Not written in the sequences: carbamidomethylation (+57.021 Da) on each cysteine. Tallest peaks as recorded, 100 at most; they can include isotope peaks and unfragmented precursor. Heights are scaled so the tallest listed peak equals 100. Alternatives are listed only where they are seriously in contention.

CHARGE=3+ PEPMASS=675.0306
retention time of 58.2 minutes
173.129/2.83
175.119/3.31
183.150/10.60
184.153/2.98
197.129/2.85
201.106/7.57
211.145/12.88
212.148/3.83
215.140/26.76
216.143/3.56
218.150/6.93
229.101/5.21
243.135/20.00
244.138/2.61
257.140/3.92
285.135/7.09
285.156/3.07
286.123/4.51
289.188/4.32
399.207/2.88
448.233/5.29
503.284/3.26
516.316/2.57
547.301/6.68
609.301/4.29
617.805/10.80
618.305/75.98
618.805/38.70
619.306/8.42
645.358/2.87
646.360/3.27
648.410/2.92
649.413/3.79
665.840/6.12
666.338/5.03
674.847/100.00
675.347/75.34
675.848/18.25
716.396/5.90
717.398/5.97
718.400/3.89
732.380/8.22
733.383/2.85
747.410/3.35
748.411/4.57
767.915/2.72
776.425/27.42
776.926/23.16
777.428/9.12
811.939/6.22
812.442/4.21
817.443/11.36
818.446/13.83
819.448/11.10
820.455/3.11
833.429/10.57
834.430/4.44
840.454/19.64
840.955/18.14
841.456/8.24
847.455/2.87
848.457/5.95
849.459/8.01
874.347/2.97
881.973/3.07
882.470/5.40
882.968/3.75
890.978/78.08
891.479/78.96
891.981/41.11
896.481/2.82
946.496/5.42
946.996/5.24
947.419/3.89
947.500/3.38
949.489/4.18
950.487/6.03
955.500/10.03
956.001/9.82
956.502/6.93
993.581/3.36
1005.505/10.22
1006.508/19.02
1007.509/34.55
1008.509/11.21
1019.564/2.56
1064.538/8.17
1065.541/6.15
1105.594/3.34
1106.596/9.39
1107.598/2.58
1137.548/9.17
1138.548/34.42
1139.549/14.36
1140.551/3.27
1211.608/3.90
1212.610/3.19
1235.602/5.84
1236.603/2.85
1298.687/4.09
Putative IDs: {"LETGAPRPPATVTNAVSWR": "very high, 99%"}
Molecular formula: C89H143N27O27
Monoisotopic mass: 2022.0647 Da
Bond coverage: 11 of 18
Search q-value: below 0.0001
Annotation:
m/z 891.479: y17 2+ isotope
m/z 890.978: y17 2+
m/z 891.981: y17 2+ 2nd isotope
m/z 776.425: y14 2+
m/z 215.140: a2
m/z 776.926: y14 2+ isotope
m/z 243.135: b2
m/z 840.454: y16 2+
m/z 840.955: y16 2+ isotope
m/z 833.429: y7
m/z 955.500: y18 2+
m/z 956.001: y18 2+ isotope
m/z 777.428: y14 2+ 2nd isotope
m/z 841.456: y16 2+ 2nd isotope
m/z 732.380: y6
m/z 956.502: y18 2+ 2nd isotope
m/z 547.301: y4
m/z 811.939: y15 2+
m/z 946.496: y18-H2O 2+
m/z 882.470: y17-NH3 2+
m/z 448.233: y3
m/z 946.996: y18-H2O 2+ isotope
m/z 834.430: y7 isotope
m/z 812.442: y15 2+ isotope
m/z 1298.687: y12
m/z 882.968: y17-NH3 2+ isotope
m/z 216.143: a2 isotope
m/z 947.500: y18-H2O 2+ 2nd isotope
m/z 175.119: y1
m/z 646.360: b13 2+
m/z 881.973: y17-H2O 2+
m/z 285.156: int. NAV
m/z 733.383: y6 isotope
m/z 767.915: y14-NH3 2+
m/z 244.138: b2 isotope
Looks chimeric with: LPMGMTAENLAAK (2+), giving b2 211.145, y2 218.150, y3 289.188, b4 399.207, y5 516.316, y6 645.358, y7 716.396, y8 817.443, y10 1005.505

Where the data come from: The sample under study is from Cricetulus griseus. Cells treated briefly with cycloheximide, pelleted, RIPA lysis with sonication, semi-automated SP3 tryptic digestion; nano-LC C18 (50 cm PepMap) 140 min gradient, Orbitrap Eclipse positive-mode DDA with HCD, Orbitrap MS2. Recorded for this sample: strain: CHO-K1GS (non-antibody producing); material: cell pellet; medium: CD FortiCHO with 4 mM L-glutamine; treatment: cycloheximide before harvest; dose: 100 µg/ml for 5 min; time: 96 h (exponential phase). The sample was digested using trypsin. MS/MS on Orbitrap Eclipse, fragmentation by HCD.